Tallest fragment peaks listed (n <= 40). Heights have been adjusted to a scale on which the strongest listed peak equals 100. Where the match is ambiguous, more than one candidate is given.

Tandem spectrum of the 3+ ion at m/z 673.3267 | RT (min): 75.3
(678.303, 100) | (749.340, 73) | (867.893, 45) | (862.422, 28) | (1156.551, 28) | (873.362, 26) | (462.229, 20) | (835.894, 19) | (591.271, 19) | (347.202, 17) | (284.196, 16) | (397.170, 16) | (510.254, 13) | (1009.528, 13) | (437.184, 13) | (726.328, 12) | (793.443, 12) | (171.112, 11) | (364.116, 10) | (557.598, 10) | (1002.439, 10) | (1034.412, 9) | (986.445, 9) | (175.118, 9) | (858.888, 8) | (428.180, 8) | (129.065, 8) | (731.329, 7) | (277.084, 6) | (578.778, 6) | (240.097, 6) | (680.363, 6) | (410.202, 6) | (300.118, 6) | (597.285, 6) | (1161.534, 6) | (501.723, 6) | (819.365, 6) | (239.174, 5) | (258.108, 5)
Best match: LGLPPSDISEM[Oxidation]LASEDATR
Certainty: 0.99
Theoretical neutral mass: 2016.9674 Da
Mass error: -4.5 ppm
Source protein: Putative anaerobic ribonucleoside-triphosphate reductase (NVIE_020280, A0A060HM85)
Precursor neutral mass: 2016.958 Da
Residues whose order the peaks leave open: L1-G2, P5-D7, S9-M11, A17-T18
Ions assigned: b2 = 171.11, y1 = 175.12, int. EM[Oxidation] = 277.08, b3 = 284.20, int. PSD = 300.12, y3 = 347.20, int. SEM[Oxidation] = 364.12, int. PPSD = 397.17, y4 = 462.23, int. PPSDI = 510.25, y5 = 591.27, int. PPSDIS = 597.29, y6 = 678.30, b7 = 680.36, y7-H2O = 731.33, y7 = 749.34, b8 = 793.44, y15++ = 819.37, y16-CH4SO++ = 835.89, y16-H2O++ = 858.89, y8 = 862.42, y16++ = 867.89, b11 = 1156.55, y11-CH4SO = 1161.53

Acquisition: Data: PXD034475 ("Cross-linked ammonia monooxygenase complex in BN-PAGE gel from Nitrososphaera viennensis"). Sample organism: Nitrososphaera viennensis EN76. The sample: strain: EN76; material: membrane protein complex (ammonia monooxygenase band); treatment: DSSO cross-linking; medium: freshwater medium with ammonium chloride and pyruvate, continuous culture; extract: DDM membrane extract, BN-PAGE band 7. Digestion of the proteins employed trypsin. The peptide ions were fragmented by HCD; the mass spectrometer was Q Exactive HF.